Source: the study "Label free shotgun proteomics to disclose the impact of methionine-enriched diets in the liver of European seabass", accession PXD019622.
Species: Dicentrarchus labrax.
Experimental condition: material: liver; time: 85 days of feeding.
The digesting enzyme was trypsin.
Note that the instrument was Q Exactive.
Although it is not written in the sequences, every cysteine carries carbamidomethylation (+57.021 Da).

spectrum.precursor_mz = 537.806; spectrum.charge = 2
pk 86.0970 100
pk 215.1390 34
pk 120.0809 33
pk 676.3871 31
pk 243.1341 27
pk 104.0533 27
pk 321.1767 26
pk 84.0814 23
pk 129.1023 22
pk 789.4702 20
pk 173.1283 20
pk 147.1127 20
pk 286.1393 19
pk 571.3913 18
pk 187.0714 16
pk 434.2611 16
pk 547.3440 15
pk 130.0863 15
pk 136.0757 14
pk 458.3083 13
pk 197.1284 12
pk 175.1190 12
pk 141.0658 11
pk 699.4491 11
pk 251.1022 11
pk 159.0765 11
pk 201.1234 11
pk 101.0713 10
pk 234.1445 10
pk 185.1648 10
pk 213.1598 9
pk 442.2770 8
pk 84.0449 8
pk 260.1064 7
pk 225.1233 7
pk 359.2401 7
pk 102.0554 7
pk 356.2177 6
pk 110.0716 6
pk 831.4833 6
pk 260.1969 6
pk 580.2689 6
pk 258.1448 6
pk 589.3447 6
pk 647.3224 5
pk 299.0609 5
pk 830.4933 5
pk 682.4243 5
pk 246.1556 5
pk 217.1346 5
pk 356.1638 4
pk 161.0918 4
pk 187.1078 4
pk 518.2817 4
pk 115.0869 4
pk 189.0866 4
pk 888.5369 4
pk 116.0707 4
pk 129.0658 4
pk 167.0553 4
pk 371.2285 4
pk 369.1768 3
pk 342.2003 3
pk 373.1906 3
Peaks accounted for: 147.1127 = y1, 234.1445 = y2, 321.1767 = y3, 434.2611 = y4, 547.3440 = y5, 676.3871 = y6, 789.4702 = y7, 888.5369 = y8, 187.0714 = b2, 286.1393 = b3, 129.1023 = y1-H2O, 130.0863 = y1-NH3, 159.0765 = a2, 258.1448 = a3, 342.2003 = int. VLE, 356.2177 = int. LEI, 84.0449 = immonium E-H2O, 84.0814 = immonium K-NH3, 86.0970 = immonium L/I, 102.0554 = immonium E
ID: ADVLEIISSK
Chance of being right: 0.99
Elemental formula: C47H83N11O17 | Bond coverage: 8 of 9 | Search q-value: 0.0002 | From protein: Malonyl-CoA decarboxylase, mitochondrial (mlycd, A0A8P4G8T6) | Position in protein: 165-174 | Protein's organism: Dicentrarchus labrax | Precursor neutral mass: 1073.597 Da | Order not fixed by the main ion series: A1-D2
Another precursor seems to contribute: ELMQIVLAR [z=2] - 175.1190 = y1, 243.1341 = b2, 246.1556 = y2, 359.2401 = y3, 458.3083 = y4, 571.3913 = y5, 699.4491 = y6, 830.4933 = y7